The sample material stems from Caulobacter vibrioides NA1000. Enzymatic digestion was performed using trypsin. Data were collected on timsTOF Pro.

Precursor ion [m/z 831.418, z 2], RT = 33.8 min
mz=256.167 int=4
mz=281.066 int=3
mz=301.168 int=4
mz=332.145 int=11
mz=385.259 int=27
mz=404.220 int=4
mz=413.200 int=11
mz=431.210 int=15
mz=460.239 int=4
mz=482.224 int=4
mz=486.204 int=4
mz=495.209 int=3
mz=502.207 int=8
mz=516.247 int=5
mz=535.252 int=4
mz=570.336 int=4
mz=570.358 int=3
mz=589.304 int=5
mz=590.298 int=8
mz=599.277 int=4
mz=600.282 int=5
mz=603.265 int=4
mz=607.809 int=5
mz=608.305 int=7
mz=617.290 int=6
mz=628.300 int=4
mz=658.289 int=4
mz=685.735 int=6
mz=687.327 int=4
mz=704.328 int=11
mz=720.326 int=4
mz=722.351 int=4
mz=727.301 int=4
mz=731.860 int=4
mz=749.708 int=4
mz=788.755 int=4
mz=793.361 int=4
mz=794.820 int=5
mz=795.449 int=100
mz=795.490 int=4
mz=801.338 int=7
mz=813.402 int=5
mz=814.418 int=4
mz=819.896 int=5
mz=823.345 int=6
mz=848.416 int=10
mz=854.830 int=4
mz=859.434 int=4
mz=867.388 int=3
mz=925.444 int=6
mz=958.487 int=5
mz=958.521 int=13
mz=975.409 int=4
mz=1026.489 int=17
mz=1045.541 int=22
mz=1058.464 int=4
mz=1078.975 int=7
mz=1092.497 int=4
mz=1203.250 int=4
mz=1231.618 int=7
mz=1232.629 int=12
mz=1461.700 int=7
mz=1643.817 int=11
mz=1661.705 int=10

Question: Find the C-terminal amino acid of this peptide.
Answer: R, that is, arginine.

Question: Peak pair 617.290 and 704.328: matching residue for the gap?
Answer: Spacing 87.038 -> serine (S), residue mass 87.032.

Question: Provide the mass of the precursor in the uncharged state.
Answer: The m/z less the proton mass (1.00728), all multiplied by 2, is 1660.821 Da.

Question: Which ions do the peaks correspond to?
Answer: 385.259 is y3 +PLR, 570.336 is y5 +GQ, 795.449 is y7 +PQ, 958.521 is y8 +Y, 1045.541 is y9 +S, 1231.618 is y10 +W, 1461.700 is y12 +TE, 431.210 is b4, 617.290 is b5 +W, 704.328 is b6 +S, 867.388 is b7 +Y, 1092.497 is b9 +PQ, 607.809 is y10-NH3 2+, 722.351 is y12-H2O 2+, 413.200 is b4-H2O, 599.277 is b5-H2O, 332.145 is int. TTE, 608.305 is y10-NH3 2+ 13C

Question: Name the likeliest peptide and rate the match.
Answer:
- VTTEWSYPQGQPLR (99%)

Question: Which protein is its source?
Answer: Proline iminopeptidase (CCNA_01567, A0A0H3C8E6), residues 12 to 25.

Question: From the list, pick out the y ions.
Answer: y3, y5, y7, y8, y9, y10 and y12.

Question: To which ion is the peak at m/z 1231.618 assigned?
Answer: Peak at m/z 1231.618, assigned y10: the last 10 residues (WSYPQGQPLR), charge 1+.